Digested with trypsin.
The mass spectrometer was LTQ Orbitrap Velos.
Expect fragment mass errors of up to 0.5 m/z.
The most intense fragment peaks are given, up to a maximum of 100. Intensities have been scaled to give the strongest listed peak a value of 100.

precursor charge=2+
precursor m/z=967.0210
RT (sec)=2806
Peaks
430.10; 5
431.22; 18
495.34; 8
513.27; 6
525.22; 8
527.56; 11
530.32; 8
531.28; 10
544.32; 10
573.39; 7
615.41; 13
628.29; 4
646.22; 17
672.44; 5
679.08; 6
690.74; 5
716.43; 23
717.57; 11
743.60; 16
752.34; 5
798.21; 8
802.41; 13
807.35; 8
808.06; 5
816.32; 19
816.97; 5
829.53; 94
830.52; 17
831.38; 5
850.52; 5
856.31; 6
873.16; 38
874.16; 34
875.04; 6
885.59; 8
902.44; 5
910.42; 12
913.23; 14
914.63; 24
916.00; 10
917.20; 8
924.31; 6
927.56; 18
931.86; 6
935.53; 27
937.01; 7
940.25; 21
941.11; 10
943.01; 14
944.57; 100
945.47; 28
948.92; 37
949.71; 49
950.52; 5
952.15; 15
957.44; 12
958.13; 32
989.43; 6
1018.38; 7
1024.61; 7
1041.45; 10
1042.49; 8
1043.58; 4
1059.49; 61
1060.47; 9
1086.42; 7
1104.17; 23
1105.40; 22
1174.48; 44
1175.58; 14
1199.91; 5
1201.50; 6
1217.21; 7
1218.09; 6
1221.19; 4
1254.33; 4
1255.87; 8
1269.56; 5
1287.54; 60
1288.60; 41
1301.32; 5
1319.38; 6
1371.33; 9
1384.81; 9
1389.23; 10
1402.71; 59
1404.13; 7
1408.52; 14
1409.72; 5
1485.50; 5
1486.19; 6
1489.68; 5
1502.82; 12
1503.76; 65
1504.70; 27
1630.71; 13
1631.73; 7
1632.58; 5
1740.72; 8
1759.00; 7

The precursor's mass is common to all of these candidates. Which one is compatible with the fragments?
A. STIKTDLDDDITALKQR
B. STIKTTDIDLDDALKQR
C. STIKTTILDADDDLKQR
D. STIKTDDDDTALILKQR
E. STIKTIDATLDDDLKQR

A, STIKTDLDDDITALKQR.

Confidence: 99%
Peak annotations: 431.22 y3; 544.32 y4; 615.41 y5; 716.43 y6; 829.53 y7; 944.57 y8; 1059.49 y9; 530.32 y9++; 1174.48 y10; 1287.54 y11; 1402.71 y12; 1503.76 y13; 873.16 y15++; 430.10 b4; 531.28 b5; 646.22 b6; 989.43 b9; 1502.82 b14; 1630.71 b15; 1759.00 b16; 927.56 y8-NH3; 1041.45 y9-H2O; 1269.56 y11-H2O; 914.63 y16-H2O++; 513.27 b5-H2O; 628.29 b6-H2O; 856.31 b8-H2O; 1086.42 b10-H2O; 1740.72 b16-H2O; 816.32 y14++ or b15++; 958.13 precursor-H2O++; 717.57 y6 isotope; 830.52 y7 isotope; 945.47 y8 isotope; 1042.49 y9-H2O isotope; 1060.47 y9 isotope; 1175.58 y10 isotope; 1288.60 y11 isotope; 1504.70 y13 isotope